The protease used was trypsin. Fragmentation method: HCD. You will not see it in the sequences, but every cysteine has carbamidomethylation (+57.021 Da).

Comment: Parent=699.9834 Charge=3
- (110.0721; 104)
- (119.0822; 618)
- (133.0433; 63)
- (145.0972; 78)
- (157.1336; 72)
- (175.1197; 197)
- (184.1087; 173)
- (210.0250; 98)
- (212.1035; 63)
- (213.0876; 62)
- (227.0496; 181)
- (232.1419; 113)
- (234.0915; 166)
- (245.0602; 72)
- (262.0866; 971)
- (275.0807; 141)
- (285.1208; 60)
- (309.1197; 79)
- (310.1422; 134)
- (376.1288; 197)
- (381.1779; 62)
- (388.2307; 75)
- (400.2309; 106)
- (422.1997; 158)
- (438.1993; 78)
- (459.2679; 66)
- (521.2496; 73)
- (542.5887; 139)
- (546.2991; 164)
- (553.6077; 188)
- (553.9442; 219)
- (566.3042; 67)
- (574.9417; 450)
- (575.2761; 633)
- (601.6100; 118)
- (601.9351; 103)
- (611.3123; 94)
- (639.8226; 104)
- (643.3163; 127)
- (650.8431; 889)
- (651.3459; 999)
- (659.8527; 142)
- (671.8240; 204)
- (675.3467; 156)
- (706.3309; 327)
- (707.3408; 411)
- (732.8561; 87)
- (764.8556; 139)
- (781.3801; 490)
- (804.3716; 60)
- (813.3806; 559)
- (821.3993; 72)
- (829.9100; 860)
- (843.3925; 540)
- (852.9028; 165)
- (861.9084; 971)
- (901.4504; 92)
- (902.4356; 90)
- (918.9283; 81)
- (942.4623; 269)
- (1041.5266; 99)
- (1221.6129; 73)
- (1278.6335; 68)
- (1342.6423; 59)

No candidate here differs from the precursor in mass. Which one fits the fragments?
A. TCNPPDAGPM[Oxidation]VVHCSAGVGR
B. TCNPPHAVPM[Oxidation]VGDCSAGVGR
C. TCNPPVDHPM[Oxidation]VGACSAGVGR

A
Counting the matched b and y ions gives 20 for A, 12 for B and 12 for C.

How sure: near certain, 99%
What each peak is: 110.0721 [imm. H] | 133.0433 [imm. C(cam)] | 175.1197 [y1] | 184.1087 [internal-NP-CO] | 212.1035 [internal-NP] | 213.0876 [internal-PD] | 232.1419 [y2] | 234.0915 [a2] | 262.0866 [b2] | 275.0807 [internal-CN] | 310.1422 [internal-PPD] | 376.1288 [b3] | 381.1779 [internal-PPDA] | 388.2307 [y4] | 422.1997 [y8++] | 438.1993 [internal-PPDAG] | 459.2679 [y5] | 546.2991 [y6] | 574.9417 [y17+++] | 575.2761 [y17+++ 13C] | 611.3123 [y12-CH4SO++] | 639.8226 [y13-CH4SO++] | 643.3163 [y12++] | 671.8240 [y13++] | 675.3467 [y14-CH4SO++] | 706.3309 [y7] | 707.3408 [y14++] | 732.8561 [y15-CH4SO++] | 764.8556 [y15++] | 781.3801 [y16-CH4SO++] | 804.3716 [y16-H2O++] | 813.3806 [y16++] | 829.9100 [y17-CH4SO++] | 843.3925 [y8] | 852.9028 [y17-H2O++] | 861.9084 [y17++] | 918.9283 [y18++] | 942.4623 [y9] | 1041.5266 [y10] | 1221.6129 [y12-CH4SO] | 1278.6335 [y13-CH4SO] | 1342.6423 [y13]